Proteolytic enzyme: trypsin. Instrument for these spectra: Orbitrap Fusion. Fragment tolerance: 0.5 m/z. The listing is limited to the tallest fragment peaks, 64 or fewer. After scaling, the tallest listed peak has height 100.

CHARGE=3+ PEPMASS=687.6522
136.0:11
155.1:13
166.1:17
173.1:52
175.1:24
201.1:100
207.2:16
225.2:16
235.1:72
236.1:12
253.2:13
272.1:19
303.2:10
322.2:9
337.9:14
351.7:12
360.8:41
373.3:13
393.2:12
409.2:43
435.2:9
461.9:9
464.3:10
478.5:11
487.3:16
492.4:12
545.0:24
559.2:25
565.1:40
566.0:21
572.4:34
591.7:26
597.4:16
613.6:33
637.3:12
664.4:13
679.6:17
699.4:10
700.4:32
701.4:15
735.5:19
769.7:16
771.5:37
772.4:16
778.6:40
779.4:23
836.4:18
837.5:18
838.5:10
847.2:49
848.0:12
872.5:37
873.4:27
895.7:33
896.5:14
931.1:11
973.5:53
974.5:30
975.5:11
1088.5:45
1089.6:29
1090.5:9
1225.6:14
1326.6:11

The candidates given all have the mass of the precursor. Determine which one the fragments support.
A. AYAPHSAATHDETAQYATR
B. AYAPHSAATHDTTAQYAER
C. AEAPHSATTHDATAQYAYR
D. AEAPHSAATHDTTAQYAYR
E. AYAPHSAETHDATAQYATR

Candidate D. For the b and y ions, the match counts are 3 for A, 4 for B, 16 for C, 25 for D and 3 for E.

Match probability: 0.99
Fragment annotation: 136.0 Y immonium, 173.1 a2, 175.1 y1, 201.1 b2, 272.1 b3, 409.2 y3, 487.3 b10++ or y8++, 545.0 y9++ or b11++, 565.1 y15+++, 572.4 y4, 597.4 y16+++, 613.6 y10++, 699.4 y12++, 700.4 y5, 701.4 y5 isotope, 771.5 y6, 772.4 y6 isotope, 778.6 y14++, 836.4 b9, 847.2 y15++, 872.5 y7, 895.7 y16++, 931.1 y17++, 973.5 y8 or b10, 1088.5 y9 or b11, 1225.6 y10, 1326.6 y11